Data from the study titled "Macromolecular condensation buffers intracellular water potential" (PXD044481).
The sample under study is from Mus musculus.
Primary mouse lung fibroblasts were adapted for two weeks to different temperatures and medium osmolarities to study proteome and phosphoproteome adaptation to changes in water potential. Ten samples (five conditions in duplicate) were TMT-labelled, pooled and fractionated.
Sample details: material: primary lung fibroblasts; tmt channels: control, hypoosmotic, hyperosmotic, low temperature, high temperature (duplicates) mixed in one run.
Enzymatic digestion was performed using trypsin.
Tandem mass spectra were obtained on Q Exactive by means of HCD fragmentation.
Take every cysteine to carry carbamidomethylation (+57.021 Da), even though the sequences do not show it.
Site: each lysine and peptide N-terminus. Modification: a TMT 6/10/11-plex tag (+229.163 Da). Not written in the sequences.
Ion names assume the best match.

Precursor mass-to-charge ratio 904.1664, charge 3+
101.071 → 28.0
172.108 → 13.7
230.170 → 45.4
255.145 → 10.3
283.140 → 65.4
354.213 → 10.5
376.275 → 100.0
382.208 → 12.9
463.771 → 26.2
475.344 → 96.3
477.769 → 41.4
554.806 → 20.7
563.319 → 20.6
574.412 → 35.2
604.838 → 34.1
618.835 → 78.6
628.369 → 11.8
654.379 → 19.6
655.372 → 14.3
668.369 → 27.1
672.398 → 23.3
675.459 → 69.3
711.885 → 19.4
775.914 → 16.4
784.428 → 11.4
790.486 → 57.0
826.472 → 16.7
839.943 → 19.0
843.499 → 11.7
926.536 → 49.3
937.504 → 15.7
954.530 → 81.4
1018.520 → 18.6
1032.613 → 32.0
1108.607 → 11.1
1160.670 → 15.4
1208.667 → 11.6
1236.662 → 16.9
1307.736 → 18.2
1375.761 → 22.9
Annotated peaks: y1 376.275, y2 475.344, y3 574.412, y4 675.459, y5 790.486, y7 1032.613, y8 1160.670, y10 1375.761, b5 672.398, b7 826.472, b8 954.530, b8++ 477.769, b10 1108.607, b10++ 554.806, b11 1236.662, b11++ 618.835, b12++ 668.369, b13++ 711.885, b14++ 775.914, b15++ 839.943, b18++ 1018.520, b5-NH3 655.372, b8-NH3 937.504, a8 926.536, a11 1208.667, int PGQ 283.140, int PGQV 382.208, immonium Q 101.071, cleaved tag 230.170
Matches:
  RGAGTPGQPGQVSQQELDTVVK - 0.99
Elemental formula: C110[13C]8H198N32[15N]2O38
Calculated monoisotopic mass: 2709.4815 Da
Precursor error: -1.5 ppm
Intensity explained: 85%
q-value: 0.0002
Protein: Protein ERGIC-53 (Lman1, Q9D0F3)
Position in protein: 381-402
Species: Mus musculus
Residues the ladder does not order: R1-T5, P6-G7, P9-G10, E16-L17